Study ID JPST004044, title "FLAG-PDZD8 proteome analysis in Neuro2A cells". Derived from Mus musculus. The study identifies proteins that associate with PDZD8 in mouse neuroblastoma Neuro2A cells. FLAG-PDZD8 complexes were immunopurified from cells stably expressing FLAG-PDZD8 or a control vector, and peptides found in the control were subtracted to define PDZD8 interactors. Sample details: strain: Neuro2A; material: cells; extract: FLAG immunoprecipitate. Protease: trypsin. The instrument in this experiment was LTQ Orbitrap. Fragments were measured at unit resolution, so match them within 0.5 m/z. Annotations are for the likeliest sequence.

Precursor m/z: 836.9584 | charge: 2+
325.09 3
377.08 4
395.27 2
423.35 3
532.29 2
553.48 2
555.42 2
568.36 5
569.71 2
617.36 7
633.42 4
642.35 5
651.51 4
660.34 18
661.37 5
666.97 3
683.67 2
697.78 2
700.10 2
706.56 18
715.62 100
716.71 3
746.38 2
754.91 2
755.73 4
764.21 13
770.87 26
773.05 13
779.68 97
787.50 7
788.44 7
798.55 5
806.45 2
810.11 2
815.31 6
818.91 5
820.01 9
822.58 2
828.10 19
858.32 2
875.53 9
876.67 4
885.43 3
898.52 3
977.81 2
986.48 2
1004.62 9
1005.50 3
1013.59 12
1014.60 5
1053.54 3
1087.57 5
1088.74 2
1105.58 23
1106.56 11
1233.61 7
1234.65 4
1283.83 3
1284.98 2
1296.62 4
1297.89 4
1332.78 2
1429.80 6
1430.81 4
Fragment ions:
377.08 → y3 +TEK
660.34 → y6 +PSV
788.44 → y7 +K
875.53 → y8 +S
1004.62 → y9 +E
1105.58 → y10 +T
1233.61 → y11 +K
617.36 → y11^2
1332.78 → y12 +V
666.97 → y12^2
1429.80 → y13 +P
715.62 → y13^2
779.68 → y14^2 +K
568.36 → b5
798.55 → b7 +TE
885.43 → b8 +S
1013.59 → b9 +K
1296.62 → b12 +PSV
764.21 → b14^2 +TE
642.35 → y6-H2O
986.48 → y9-H2O
1087.57 → y10-H2O
706.56 → y13-H2O^2
423.35 → b4-NH3
651.51 → b6-H2O
828.10 → precursor-H2O^2
661.37 → y6 M+1
876.67 → y8 M+1
1005.50 → y9 M+1
1014.60 → b9 M+1
1088.74 → y10-H2O M+1
1106.56 → y10 M+1
1234.65 → y11 M+1
1430.81 → y13 M+1
Peptide candidates:
1. DKPVKTESKPSVTEK (99%)
Mods: none | Formula: C72H125N19O26 | Theoretical neutral mass: 1671.9043 Da | Precursor mass error: -1.2 ppm | Share of listed intensity explained: 78% | Backbone bonds with an ion: 11 of 14 | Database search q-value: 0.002 | Stretches of unproven order: P10-V12, T13-E14